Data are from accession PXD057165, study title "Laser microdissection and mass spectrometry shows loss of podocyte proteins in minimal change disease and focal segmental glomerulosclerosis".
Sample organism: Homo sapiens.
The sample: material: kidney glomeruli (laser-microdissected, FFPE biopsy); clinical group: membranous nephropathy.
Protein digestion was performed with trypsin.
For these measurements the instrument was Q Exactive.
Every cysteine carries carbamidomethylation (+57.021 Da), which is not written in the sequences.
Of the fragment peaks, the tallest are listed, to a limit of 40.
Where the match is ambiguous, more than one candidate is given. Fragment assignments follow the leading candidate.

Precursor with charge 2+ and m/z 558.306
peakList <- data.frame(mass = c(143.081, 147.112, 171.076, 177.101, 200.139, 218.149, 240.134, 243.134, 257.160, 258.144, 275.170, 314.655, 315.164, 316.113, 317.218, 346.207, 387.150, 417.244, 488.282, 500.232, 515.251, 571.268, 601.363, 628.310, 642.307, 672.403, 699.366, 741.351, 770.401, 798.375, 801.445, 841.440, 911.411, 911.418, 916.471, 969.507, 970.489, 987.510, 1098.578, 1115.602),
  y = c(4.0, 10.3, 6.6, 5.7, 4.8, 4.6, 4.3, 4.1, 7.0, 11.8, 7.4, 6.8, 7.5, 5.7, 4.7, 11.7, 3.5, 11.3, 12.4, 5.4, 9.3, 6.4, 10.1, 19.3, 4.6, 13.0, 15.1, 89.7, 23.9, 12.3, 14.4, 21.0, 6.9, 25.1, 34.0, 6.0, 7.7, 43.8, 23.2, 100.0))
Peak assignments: y1 (147.112), y2 (275.170), y5 (672.403), y6 (801.445), y7 (916.471), y8 (987.510), b2 (200.139), b3 (315.164), b7 (841.440), b8 (969.507), y2-18 (257.160), y2-17 (258.144), y8-17 (970.489), precursor (1115.602), internal-ADE (316.113)
Possible peptides:
#1 KADELQK[Formyl]QK [0.85]
#2 anything else [0.15]
PTMs: formylation on K7
Chemical formula: C47H82N14O17
Monoisotopic mass: 1114.5982 Da
Explained intensity: 47%
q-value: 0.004
Order not fixed by the main ion series: L5-K7